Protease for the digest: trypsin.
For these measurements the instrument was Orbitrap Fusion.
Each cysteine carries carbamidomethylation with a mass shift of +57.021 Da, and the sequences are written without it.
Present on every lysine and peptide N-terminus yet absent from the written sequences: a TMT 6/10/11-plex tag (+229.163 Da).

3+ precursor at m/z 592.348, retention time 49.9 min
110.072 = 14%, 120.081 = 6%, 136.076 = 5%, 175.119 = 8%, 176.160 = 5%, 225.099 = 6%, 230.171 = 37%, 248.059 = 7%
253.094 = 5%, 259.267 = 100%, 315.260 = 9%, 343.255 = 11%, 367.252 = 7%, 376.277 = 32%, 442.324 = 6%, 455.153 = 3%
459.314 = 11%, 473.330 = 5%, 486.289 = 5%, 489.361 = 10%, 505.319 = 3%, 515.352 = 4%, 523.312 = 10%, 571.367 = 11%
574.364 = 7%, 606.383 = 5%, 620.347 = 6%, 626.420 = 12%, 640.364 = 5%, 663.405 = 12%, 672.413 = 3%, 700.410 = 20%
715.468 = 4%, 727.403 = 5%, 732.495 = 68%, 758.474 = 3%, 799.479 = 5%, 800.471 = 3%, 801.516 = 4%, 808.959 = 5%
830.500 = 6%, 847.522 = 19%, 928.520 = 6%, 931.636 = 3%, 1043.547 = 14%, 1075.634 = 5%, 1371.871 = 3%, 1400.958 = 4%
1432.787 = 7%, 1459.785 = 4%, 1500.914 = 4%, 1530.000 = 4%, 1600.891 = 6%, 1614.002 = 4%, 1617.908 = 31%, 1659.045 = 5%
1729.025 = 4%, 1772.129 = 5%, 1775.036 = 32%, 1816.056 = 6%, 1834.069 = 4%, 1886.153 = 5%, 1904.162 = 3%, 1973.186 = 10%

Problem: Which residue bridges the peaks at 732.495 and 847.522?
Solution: A difference of 115.027 is observed; it matches asparagine (N) with deamidation, residue mass 115.027.

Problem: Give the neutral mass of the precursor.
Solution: Computed: 1774.022 Da. Method: (m/z − 1.00728) × 3.

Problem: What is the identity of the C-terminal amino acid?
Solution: Arginine, R.

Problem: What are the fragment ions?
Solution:
- 175.119: y(1) +R
- 732.495: y(4) +SLK
- 847.522: y(5) +N(deam)
- 1075.634: y(7) +VE
- 1432.787: y(10) +VEE
- 343.255: b(1) +I
- 442.324: b(2) +V
- 571.367: b(3) +E
- 700.410: b(4) +E
- 799.479: b(5) +V
- 928.520: b(6) +E
- 1043.547: b(7) +N(deam)
- 515.352: y(2)-NH3
- 715.468: y(4)-NH3
- 830.500: y(5)-NH3
- 315.260: a(1)
- 672.413: a(4)
- 1775.036: precursor
- 230.171: cleaved tag

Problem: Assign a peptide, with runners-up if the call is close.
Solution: IVEEVEN(deam)SLKR [firm, 99%]

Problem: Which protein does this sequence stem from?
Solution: Aldo-keto reductase YhdN (yhdN, P80874), residues 103 to 113.

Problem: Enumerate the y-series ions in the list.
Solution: y1, y4, y5, y7 and y10.

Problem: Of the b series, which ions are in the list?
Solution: b1, b2, b3, b4, b5, b6 and b7.

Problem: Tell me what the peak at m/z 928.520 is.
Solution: m/z 928.520 is labelled b(6), which refers to the first 6 residues (IVEEVE), charge 1+.